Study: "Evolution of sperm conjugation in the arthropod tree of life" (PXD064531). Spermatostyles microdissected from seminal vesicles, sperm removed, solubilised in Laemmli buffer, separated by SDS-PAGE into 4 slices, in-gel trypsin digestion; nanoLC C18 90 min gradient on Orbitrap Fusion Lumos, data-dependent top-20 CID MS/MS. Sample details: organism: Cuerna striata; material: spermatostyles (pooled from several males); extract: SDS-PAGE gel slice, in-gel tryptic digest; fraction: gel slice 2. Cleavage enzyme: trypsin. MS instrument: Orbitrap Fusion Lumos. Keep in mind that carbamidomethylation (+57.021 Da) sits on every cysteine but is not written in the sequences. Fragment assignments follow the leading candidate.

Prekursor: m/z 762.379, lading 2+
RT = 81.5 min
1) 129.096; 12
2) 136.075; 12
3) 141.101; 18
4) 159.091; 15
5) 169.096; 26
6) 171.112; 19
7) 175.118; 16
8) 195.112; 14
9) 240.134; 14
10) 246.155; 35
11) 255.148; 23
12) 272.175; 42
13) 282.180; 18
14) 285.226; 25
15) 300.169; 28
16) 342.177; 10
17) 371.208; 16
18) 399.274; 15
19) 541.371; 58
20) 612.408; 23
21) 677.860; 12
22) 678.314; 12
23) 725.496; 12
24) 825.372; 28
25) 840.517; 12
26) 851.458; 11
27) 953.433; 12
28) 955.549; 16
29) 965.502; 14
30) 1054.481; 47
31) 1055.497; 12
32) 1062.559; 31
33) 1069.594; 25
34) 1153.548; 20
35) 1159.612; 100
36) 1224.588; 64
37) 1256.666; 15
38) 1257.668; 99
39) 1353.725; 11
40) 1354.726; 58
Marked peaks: 175.118 [y(1)] | 246.155 [y(2)] | 678.314 [y(6)] | 825.372 [y(7)] | 953.433 [y(8)] | 1054.481 [y(9)] | 1153.548 [y(10)] | 1224.588 [y(11)] | 300.169 [b(2)] | 371.208 [b(3)] | 272.175 [a(2)] | 159.091 [W immonium]
Proposed peptide: WLAVTQFESTDAR - 99%
Modifications: none
Cleavages seen: 8 of 12
From protein: Aminopeptidase (g.27940, A0A1B6GC72)
Position in protein: 181-193
Measured neutral mass: 1522.743 Da
Residues whose order the peaks leave open: W1-L2, E8-D11